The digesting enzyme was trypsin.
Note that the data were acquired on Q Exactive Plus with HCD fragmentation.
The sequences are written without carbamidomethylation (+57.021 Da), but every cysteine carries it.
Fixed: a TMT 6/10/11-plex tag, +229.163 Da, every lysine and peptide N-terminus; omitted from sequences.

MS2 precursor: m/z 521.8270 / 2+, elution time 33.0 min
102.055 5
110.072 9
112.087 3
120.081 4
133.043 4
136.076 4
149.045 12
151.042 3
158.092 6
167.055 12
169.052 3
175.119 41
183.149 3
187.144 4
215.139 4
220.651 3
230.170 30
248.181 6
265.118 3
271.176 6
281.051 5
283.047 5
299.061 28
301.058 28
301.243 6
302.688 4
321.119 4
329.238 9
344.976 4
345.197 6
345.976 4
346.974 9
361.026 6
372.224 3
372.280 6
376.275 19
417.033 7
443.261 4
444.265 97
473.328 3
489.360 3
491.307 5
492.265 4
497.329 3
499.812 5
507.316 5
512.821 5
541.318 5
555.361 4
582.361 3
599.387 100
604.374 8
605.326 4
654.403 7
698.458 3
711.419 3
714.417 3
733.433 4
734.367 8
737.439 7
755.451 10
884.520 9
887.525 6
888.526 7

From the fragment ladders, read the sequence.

The 2+ precursor ion, m/z 521.8270, has neutral mass 1041.639 Da.

With water plus a proton (19.018) as the starting point, the y ladder from the C-terminus reads:
y1 175.119: +156.101 = R
y ion 599.387: +424.268 = residues left unassigned
y ion 714.417: +115.030 = D
Subtract the last y ion from the whole peptide (MH+): 328.23 = V with the terminal +229.16

The b ladder begins at 1.007 (a proton) and is read from the N-terminus:
b1 329.238: +328.231 = V with the terminal +229.16
b2 444.265: +115.027 = D
b3 541.318: +97.053 = P
b4 654.403: +113.085 = L/I
b5 755.451: +101.048 = T
Final b -> MH+ less water: 269.19 = possibly L/I + R (order not shown)

Joining the ladders at b 755.451 and y 175.119: 113.08 = L/I

This spectrum was matched to VDPLTIR, which has a computed mass of 1041.639 Da. Caveat: nothing in these steps tells L from I.

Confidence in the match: secure
Explained peaks: 112.087: imm. R-NH3 | 158.092: y1-NH3 | 175.119: y1 | 187.144: internal-LT-CO | 215.139: internal-LT | 230.170: intact tag | 271.176: y2-NH3 | 301.243: a1 | 329.238: b1 | 372.224: y3-NH3 | 444.265: b2 | 512.821: precursor-H2O(2+) | 541.318: b3 | 582.361: y5-NH3 | 599.387: y5 | 654.403: b4 | 714.417: y6 | 737.439: b5-H2O | 755.451: b5